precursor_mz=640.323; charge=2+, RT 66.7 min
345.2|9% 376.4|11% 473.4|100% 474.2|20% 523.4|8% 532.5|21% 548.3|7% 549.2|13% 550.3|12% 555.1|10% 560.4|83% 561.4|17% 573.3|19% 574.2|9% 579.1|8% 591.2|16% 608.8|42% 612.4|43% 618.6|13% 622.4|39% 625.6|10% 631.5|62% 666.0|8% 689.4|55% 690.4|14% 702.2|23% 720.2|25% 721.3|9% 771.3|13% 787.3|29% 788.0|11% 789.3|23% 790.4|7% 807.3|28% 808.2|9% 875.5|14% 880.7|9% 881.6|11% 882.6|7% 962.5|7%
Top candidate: SETSWESPK[TMT6plex] - 0.99
Modified residues: a TMT 6/10/11-plex tag on K9
Chemical formula: C53[13C]4H87N12[15N]O20
Monoisotopic mass: 1278.6295 Da
Explained intensity: 67%
Cleavages seen: 7 of 8
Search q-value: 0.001
Source protein: Protein LYRIC (MTDH, Q86UE4)
Residues: 562-570
Ion assignments:
345.2	y4²⁺
376.4	y1
473.4	y2
474.2	y2 isotope
523.4	y7-H2O²⁺
532.5	y7²⁺
560.4	y3
561.4	y3 isotope
573.3	b5-H2O
574.2	b5-H2O isotope
591.2	b5
631.5	precursor-H2O²⁺
689.4	y4
690.4	y4 isotope
702.2	b6-H2O
720.2	b6
721.3	b6 isotope
789.3	b7-H2O
790.4	b7-H2O isotope
807.3	b7
808.2	b7 isotope
875.5	y5
962.5	y6

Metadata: Organism of origin: Homo sapiens. Recorded for this sample: strain: OCI-AML3; material: cells. The protease used was trypsin. Precursors were fragmented using CID. MS2 resolution: low (0.5 m/z tolerance).